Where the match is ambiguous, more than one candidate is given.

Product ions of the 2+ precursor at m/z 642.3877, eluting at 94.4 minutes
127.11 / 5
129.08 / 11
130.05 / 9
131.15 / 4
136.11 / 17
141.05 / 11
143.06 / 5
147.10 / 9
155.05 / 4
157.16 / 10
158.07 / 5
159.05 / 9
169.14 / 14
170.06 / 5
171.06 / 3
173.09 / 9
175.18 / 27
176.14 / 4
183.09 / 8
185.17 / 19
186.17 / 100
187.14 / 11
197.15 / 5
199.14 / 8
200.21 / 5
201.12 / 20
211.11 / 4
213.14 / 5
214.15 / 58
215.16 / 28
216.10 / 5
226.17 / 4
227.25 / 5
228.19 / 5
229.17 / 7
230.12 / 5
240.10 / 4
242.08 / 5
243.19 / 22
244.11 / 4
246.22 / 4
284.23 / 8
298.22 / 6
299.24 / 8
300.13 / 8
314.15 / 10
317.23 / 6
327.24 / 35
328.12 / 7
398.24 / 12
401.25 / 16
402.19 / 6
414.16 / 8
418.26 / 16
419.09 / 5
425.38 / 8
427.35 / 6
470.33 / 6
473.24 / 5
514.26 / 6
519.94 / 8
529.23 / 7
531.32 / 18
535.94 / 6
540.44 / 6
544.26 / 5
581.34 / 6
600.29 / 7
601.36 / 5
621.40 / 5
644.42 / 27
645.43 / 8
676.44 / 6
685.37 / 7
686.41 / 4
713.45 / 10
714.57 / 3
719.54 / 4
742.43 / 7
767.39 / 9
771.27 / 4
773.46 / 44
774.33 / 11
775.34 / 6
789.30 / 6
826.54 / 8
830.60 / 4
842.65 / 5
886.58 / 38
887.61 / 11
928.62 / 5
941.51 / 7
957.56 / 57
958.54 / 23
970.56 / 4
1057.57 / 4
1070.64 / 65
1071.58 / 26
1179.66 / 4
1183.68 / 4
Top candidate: NVLAIEILTAAR (very high, 99%)
Molecular formula: C57H102N16O17
Calculated monoisotopic mass: 1282.7609 Da
Intensity explained: 56%
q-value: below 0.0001
Protein match: Histidine ammonia-lyase (hutH, A0QRN7)
Measured neutral mass: 1282.761 Da
Order taken from the database: N1-V2
Annotation: a_2 (186.17); y_10 (1070.64); b_2 (214.15); y_9 (957.56); y_7 (773.46); y_8 (886.58); b_3 (327.24); y_6 (644.42); y_1 (175.18); y_10 isotope (1071.58); y_9 isotope (958.54); y_5 (531.32); y_4-NH3 (401.25); y_4 (418.26); b_4 (398.24); y_7 isotope (774.33); y_8 isotope (887.61); y_1-H2O (157.16); y_3-NH3 (300.13); y_6 isotope (645.43); y_2-NH3 (229.17); y_4-NH3 isotope (402.19); y_3 (317.23); y_5-NH3 (514.26); b_2-NH3 (197.15); y_4 isotope (419.09); y_2-H2O (228.19); y_2 (246.22)

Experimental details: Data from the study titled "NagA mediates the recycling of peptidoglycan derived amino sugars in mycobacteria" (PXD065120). Organism(s): Mycolicibacterium smegmatis. Conditions of this sample: material: whole cells; medium: Middlebrook 7H9; time: mid-exponential phase (OD600 0.8); genotype: nagA deletion mutant. Digestion: trypsin. Spectrometer: Orbitrap Fusion. Fragment tolerance: 0.5 m/z.